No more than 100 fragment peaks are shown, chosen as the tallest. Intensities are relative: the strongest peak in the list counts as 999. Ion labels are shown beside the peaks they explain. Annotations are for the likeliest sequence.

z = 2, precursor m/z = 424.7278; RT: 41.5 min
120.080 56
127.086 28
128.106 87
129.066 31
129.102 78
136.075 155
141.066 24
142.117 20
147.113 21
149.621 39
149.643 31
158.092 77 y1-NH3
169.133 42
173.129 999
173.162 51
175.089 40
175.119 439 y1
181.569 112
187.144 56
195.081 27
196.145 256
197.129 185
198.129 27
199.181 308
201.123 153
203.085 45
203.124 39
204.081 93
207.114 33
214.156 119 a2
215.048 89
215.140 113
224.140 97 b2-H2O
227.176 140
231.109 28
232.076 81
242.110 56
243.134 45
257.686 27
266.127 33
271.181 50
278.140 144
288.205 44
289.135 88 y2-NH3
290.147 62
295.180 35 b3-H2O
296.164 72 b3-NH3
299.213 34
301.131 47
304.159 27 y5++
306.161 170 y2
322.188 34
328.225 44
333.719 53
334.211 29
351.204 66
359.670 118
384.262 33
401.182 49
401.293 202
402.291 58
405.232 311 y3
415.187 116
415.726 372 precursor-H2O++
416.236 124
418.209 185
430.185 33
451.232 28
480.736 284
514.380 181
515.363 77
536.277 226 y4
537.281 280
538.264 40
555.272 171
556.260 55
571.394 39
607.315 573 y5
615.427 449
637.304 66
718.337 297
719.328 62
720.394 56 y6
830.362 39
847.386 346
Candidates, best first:
1) QLAMVMR: near certain, 99%
PTMs: none
Formula: C35H65N11O9S2
Theoretical neutral mass: 847.4408 Da
Mass error: +0.3 ppm
Explained intensity: 26%
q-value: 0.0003
Protein: Glia-derived nexin (SERPINE2, P07093)
Residues: 76-82
Protein's organism: Homo sapiens
Observed mass: 847.441 Da
Order not shown by the fragments: none

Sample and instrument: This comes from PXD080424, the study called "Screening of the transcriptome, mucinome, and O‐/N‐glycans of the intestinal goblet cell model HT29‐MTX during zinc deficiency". Sample origin: Homo sapiens. Cleavage enzyme: trypsin. Peptides were fragmented with HCD and the spectra were recorded on Orbitrap Eclipse.